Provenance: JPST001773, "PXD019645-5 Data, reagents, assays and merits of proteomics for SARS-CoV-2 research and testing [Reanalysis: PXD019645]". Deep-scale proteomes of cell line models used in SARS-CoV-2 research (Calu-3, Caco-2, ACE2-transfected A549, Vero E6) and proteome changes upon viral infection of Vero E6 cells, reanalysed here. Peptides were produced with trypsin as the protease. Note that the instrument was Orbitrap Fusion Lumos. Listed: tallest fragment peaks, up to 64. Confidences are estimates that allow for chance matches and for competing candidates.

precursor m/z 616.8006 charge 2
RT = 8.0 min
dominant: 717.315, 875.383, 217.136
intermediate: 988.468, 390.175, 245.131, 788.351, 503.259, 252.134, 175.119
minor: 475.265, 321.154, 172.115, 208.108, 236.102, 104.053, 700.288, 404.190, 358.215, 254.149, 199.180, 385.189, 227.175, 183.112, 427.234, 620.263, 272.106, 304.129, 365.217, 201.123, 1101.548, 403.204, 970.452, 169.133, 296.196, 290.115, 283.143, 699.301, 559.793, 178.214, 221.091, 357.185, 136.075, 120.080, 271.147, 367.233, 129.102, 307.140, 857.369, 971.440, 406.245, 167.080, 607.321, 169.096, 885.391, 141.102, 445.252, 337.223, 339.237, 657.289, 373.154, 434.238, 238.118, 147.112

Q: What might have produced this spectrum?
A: MLLSAPSENDR, probability 99%

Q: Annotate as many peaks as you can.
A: 175.119: y1 | 404.190: y3 | 620.263: y5 | 717.315: y6 | 788.351: y7 | 875.383: y8 | 988.468: y9 | 1101.548: y10 | 245.131: b2 | 358.215: b3 | 445.252: b4 | 699.301: y6-H2O | 700.288: y6-NH3 | 857.369: y8-H2O | 970.452: y9-H2O | 971.440: y9-NH3 | 427.234: b4-H2O | 217.136: a2 | 141.102: AP-CO internal | 169.096: AP internal | 183.112: LS-H2O internal | 199.180: LL-CO internal | 201.123: LS internal | 227.175: LL internal | 104.053: imm. M

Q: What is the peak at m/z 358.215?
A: m/z 358.215 is b3: the first 3 residues (MLL), charge 1+.

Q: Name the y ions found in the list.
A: y1, y3, y5, y6, y7, y8, y9 and y10.

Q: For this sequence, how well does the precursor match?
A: That is an error of 0.0 ppm, since the calculated m/z is 616.8006.